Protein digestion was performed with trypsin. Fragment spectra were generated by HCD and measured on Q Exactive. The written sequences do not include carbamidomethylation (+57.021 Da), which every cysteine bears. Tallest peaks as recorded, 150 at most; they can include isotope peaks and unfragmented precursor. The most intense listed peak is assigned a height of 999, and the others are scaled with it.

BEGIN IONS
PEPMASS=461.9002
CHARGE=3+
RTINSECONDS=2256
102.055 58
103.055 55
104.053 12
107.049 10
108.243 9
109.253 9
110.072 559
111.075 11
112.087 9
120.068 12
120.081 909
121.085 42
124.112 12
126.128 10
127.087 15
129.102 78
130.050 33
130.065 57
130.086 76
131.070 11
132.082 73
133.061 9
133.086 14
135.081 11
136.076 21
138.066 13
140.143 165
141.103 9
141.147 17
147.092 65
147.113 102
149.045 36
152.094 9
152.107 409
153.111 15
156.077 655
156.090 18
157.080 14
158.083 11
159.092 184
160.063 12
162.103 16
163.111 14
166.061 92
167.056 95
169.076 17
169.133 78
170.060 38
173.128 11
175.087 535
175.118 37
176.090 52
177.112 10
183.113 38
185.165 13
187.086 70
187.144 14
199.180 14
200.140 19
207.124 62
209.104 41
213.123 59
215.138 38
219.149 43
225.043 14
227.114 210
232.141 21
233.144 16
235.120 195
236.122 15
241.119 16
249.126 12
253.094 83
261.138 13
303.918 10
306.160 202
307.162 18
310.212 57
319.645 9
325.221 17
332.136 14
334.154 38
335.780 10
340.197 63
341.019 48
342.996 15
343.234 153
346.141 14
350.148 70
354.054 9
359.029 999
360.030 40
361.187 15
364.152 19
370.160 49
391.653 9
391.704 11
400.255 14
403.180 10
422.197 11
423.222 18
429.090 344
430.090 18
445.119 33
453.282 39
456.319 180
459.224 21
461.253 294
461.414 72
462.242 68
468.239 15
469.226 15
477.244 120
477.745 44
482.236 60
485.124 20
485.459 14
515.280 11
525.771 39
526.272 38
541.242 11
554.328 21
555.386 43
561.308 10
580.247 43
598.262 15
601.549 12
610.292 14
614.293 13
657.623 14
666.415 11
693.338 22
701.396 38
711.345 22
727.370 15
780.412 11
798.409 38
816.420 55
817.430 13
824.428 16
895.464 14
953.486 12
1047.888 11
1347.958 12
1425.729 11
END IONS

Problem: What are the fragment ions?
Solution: 156.077 y1, 227.114 y2, 340.197 y3, 453.282 y4, 554.328 y5, 701.396 y6, 816.420 y7, 953.486 y8, 477.244 y8^2, 525.771 y9^2, 334.154 b2, 138.066 y1-H2O, 209.104 y2-H2O, 798.409 y7-H2O, 468.239 y8-H2O^2, 306.160 a2, 346.141 int(DFT-H2O), 350.148 int(PHD), 364.152 int(DFT), 598.262 int(PHDFT), 711.345 int(PHDFTL), 110.072 imm. H, 120.081 imm. F, 159.092 imm. W, 111.075 imm. H+i, 121.085 imm. F+i, 157.080 y1+i, 307.162 a2+i, 477.745 y8^2+i, 526.272 y9^2+i, 817.430 y7+i

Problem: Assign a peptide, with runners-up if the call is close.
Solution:
- FWPHDFTLLAH (firm, 98%)